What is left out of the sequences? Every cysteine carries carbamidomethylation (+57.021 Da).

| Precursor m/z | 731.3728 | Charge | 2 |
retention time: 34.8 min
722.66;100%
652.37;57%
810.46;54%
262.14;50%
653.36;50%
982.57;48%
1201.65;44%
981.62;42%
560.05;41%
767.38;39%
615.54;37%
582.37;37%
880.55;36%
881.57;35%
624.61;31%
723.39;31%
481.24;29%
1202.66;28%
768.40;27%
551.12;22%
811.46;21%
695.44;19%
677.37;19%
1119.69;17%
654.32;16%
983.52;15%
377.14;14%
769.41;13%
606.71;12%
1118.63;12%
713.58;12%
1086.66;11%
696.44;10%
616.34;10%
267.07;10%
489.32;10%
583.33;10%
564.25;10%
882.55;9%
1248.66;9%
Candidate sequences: {"TIEHTIDYLNSR": 0.99}
Formula: C63H100N18O22
Precursor error: +3.5 ppm
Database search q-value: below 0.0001
Order not fixed by the main ion series: T1-I2, S11-R12
Assignments:
  262.14 y2
  481.24 b4
  489.32 y4
  560.05 y9(2+)
  564.25 b5-H2O
  582.37 b5
  583.33 b5 M+1
  624.61 y10(2+)
  652.37 y5
  677.37 b6-H2O
  695.44 b6
  696.44 b6 M+1
  722.66 prec-H2O(2+)
  767.38 y6
  810.46 b7
  811.46 b7 M+1
  880.55 y7
  981.62 y8
  1086.66 b9
  1118.63 y9

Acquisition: Taxon: Cutibacterium granulosum DSM 20700. The enzyme used for digestion was trypsin. Fragmentation was carried out by CID, with Orbitrap Fusion Lumos as the instrument. Low-resolution MS/MS; allow 0.5 m/z on fragment masses.